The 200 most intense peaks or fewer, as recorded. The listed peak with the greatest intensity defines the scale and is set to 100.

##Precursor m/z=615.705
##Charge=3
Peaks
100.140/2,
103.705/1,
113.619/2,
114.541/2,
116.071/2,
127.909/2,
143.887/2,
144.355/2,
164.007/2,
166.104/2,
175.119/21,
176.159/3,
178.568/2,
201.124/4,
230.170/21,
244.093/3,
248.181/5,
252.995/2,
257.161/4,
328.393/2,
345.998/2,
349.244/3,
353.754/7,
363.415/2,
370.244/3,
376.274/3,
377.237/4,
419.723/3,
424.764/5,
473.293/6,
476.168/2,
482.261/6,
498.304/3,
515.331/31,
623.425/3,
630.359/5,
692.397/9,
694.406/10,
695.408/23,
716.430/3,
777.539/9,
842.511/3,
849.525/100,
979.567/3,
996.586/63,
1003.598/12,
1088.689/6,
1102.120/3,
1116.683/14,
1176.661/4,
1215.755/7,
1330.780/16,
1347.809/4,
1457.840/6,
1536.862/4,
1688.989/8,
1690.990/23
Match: (tmt)-FK(tmt)DPGLVDQLVR 0.99
Molecular formula: C79[13C]8H143N19[15N]2O22 | Calculated mass: 1844.0926 Da | Share of listed intensity explained: 66% | Cleavages seen: 7 of 11 | From protein: Serine--tRNA ligase, cytoplasmic (SARS1, A0A8C0N0R0) | Residues: 27-38 | Protein's organism: Canis lupus | Precursor neutral mass: 1844.093 Da | Order not fixed by the main ion series: K2-D3, P4-G5, Q9-V11
Peaks accounted for:
175.119: y(1)
230.170: tag ion
244.093: int. DQ
257.161: y(2)-NH3
349.244: a(1)
370.244: y(3)-NH3
377.237: b(1)
473.293: int. K(tmt)D
482.261: int. PGLVD
498.304: y(4)-NH3
515.331: y(4)
630.359: y(5)
842.511: y(7)
849.525: b(3)
979.567: y(9)-NH3
996.586: y(9)
1003.598: b(5)
1088.689: a(6)
1116.683: b(6)
1215.755: b(7)
1330.780: b(8)

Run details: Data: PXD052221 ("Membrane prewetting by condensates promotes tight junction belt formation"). The analysed material came from Canis lupus familiaris. The peptides come from proteins digested with trypsin. Measured on Orbitrap Fusion Lumos.